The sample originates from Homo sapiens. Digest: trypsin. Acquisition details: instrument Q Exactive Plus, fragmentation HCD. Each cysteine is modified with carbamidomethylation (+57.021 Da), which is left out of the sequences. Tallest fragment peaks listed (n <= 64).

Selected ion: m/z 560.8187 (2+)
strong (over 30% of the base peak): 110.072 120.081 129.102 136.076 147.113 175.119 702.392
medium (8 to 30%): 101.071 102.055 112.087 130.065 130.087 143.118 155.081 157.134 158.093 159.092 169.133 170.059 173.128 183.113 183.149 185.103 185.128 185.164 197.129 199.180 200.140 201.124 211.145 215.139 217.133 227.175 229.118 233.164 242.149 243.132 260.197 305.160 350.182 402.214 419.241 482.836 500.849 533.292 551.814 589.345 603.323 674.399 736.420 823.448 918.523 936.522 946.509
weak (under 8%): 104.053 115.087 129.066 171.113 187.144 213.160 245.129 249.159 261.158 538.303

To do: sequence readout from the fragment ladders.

The precursor has m/z 560.8187 and charge 2+, which gives a neutral mass of 1119.623 Da.

y series, C-terminal residue first, counted from water plus a proton (19.018):
y1 175.119: +156.101 = R
y3 419.241: +244.122 = a gap, perhaps F + P, or L/I + M
y5 589.345: +170.104 = a gap, perhaps A + V, or G + L/I
y6 736.420: +147.075 = F
y7 823.448: +87.028 = S
y8 936.522: +113.074 = L/I
Subtracting the last y ion from MH+: 184.11 = a gap, perhaps A + L/I

Here is the b series, read from the N-terminus and starting from a proton (1.007):
b 185.103: +184.096 = a gap, perhaps P + S
b 603.323: +418.220 = a gap of unknown composition
b 702.392: +99.069 = V
b 946.509: +244.117 = a gap, perhaps F + P, or L/I + M
Last b -> MH+ - H2O (whole peptide): 156.11 = R

Across the two ladders, b 603.323 to the complement of y 589.345: 71.03 = A

The steps fix [gap 184.096]LSFAV[gap 244.117]R, where a mass stands for residues that they leave open. Leu and Ile weigh the same, so both are written L.

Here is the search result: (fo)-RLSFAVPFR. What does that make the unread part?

- (fo)-R: calculated 184.096, observed 184.096
- PF: calculated 244.121, observed 244.117
The whole peptide comes to 1119.619 Da, against 1119.623 measured.

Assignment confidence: 0.85
Peaks accounted for: 112.087 -> imm. R-17 | 120.081 -> imm. F | 158.093 -> y1-17 | 175.119 -> y1 | 185.103 -> b1 | 305.160 -> y2-17 | 402.214 -> y3-17 | 419.241 -> y3 | 551.814 -> parent-18(2+) | 589.345 -> y5 | 603.323 -> b5 | 674.399 -> a6 | 702.392 -> b6 | 736.420 -> y6 | 823.448 -> y7 | 918.523 -> y8-18 | 936.522 -> y8 | 946.509 -> b8